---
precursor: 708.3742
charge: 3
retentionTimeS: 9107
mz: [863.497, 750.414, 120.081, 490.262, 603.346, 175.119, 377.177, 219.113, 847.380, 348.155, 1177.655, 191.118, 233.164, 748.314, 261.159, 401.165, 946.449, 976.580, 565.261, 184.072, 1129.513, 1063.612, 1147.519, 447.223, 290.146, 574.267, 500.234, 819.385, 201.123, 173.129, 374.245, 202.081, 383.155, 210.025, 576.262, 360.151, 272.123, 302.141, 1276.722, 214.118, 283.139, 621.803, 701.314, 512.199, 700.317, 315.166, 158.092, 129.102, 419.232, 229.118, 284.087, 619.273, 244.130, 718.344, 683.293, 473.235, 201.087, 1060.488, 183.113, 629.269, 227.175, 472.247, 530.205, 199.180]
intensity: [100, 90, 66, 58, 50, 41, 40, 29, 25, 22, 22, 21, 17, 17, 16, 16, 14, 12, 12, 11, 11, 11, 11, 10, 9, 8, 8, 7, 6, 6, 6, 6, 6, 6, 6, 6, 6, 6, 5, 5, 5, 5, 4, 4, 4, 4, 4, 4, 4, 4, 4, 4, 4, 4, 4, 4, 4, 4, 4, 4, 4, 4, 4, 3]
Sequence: FAEVED(cam)VVNSILFLLSDR [80%] or FAEVE(cam)DVVNSILFLLSDR [10%]
Too few site-determining ions to place the modification firmly.
From protein: Carbonyl reductase [NADPH] 2 (Cbr2, P08074) | Taxon: Mus musculus | Measured neutral mass: 2122.101 Da
Peak annotations for the first candidate:
- y1, 175.119
- y2, 290.146
- y3, 377.177
- y4, 490.262
- y5, 603.346
- y6, 750.414
- y7, 863.497
- y8, 976.580
- y9, 1063.612
- y10, 1177.655
- y11, 1276.722
- b2, 219.113
- b3, 348.155
- b4, 447.223
- b5, 576.262
- b6, 748.314
- b7, 847.380
- b8, 946.449
- b9, 1060.488
- b10, 1147.519
- y1-NH3, 158.092
- y3-NH3, 360.151
- y4-H2O, 472.247
- y4-NH3, 473.235
- b10-H2O, 1129.513
- a2, 191.118
- a7, 819.385
- int. SI-CO, 173.129
- int. SI-H2O, 183.113
- int. NS-H2O, 184.072
- int. IL-CO, 199.180
- int. AE, 201.087
- int. SI, 201.123
- int. NS, 202.081
- int. VN, 214.118
- int. IL, 227.175
- int. EV, 229.118
- int. LF-CO, 233.164
- int. D(cam)V-CO, 244.130
- int. LF, 261.159
- int. D(cam)V, 272.123
- int. NSI, 315.166
- int. ILF, 374.245
- int. VED(cam)-H2O, 383.155
- int. VED(cam), 401.165
- int. VED(cam)V, 500.234
- int. EVED(cam), 530.205
- F immonium, 120.081

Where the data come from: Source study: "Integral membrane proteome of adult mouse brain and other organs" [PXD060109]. Derived from Mus musculus. The peptides come from proteins digested with trypsin.